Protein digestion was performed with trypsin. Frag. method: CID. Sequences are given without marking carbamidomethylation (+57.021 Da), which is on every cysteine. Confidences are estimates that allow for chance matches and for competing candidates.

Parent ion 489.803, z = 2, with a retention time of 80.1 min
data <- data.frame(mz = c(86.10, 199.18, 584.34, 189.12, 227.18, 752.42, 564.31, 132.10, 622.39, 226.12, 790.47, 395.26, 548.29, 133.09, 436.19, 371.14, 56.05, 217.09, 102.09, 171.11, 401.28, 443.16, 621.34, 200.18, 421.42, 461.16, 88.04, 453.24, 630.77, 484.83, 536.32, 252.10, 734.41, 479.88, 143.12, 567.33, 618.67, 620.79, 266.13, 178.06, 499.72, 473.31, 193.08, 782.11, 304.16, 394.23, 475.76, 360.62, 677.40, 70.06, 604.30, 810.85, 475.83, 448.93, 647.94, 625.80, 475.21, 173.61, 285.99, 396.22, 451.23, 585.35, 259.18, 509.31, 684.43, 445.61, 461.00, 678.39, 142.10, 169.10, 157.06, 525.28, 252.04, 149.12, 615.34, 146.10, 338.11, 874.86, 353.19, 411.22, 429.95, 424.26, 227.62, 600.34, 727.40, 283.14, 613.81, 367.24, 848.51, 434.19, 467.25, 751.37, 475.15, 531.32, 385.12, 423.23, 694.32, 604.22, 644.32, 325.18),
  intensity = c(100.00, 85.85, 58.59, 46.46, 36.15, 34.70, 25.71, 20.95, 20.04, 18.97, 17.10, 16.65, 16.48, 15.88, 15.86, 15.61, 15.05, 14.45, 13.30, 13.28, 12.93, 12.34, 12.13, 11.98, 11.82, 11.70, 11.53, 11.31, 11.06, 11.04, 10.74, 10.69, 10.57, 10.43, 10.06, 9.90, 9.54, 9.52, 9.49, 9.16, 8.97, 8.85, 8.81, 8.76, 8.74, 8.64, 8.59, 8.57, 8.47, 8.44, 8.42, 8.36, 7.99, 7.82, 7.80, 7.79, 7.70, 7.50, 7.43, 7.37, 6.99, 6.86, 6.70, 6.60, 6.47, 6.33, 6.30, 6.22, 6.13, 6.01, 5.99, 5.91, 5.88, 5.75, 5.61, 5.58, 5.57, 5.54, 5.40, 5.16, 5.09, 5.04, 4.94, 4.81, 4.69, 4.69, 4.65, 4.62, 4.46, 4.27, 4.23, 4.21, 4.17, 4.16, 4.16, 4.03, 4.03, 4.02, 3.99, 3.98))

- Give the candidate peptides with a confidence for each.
  IIPAPQGLGL
P(correct): 95%

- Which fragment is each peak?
  70.06: imm. P
86.10: imm. L/I
132.10: y(1)
171.11: y(2)-H2O
189.12: y(2)
199.18: a(2)
227.18: b(2)
283.14: internal PQG
395.26: b(4)
451.23: internal PAPQG
453.24: internal PQGLG
564.31: internal PAPQGL
584.34: y(6)
677.40: b(7)
752.42: y(8)
790.47: b(8)